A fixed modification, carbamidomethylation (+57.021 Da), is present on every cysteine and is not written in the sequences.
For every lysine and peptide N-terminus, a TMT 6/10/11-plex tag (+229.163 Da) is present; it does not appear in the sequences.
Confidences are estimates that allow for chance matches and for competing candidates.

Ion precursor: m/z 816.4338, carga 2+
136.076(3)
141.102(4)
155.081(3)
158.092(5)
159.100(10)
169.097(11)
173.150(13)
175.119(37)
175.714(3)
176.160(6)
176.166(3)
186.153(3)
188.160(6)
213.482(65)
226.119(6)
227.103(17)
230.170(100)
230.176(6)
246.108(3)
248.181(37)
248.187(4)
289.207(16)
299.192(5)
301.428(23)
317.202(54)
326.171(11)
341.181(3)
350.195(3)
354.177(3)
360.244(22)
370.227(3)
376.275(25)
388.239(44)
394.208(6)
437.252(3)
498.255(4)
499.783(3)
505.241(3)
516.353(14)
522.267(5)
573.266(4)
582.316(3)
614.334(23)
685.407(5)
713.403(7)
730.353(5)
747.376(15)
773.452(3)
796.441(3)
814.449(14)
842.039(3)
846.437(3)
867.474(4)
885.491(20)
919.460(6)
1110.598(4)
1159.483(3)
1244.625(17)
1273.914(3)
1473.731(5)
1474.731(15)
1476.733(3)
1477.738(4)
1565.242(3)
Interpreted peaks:
| m/z | ion |
|---|---|
| 175.119 | y1 +R |
| 522.267 | y4 +P[Oxidation]AY |
| 747.376 | y7 +PGA |
| 919.460 | y9 +TA |
| 1244.625 | y12 +PEV |
| 317.202 | b1 +S |
| 388.239 | b2 +A |
| 614.334 | b4 +PE |
| 713.403 | b5 +V |
| 814.449 | b6 +T |
| 885.491 | b7 +A |
| 1110.598 | b10 +PGA |
| 158.092 | y1-NH3 |
| 505.241 | y4-NH3 |
| 730.353 | y7-NH3 |
| 370.227 | b2-H2O |
| 796.441 | b6-H2O |
| 867.474 | b7-H2O |
| 289.207 | a1 |
| 360.244 | a2 |
| 685.407 | a5 |
| 141.102 | internal AP-CO |
| 155.081 | internal PG |
| 169.097 | internal AP |
| 226.119 | internal APG |
| 227.103 | internal PE |
| 326.171 | internal PEV |
| 498.255 | internal PEVTA |
| 573.266 | internal PGAP[Oxidation]AY |
| 136.076 | imm Y |
| 230.170 | cleaved tag |
Putative peptide: SAPEVTAPGAP[Oxidation]AYR - tentative
Observed mass: 1630.853 Da

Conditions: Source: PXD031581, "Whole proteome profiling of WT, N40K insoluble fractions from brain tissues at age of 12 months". The analysed material came from Mus musculus. The proteins underwent trypsin digestion. Spectra were recorded on Q Exactive HF using HCD fragmentation.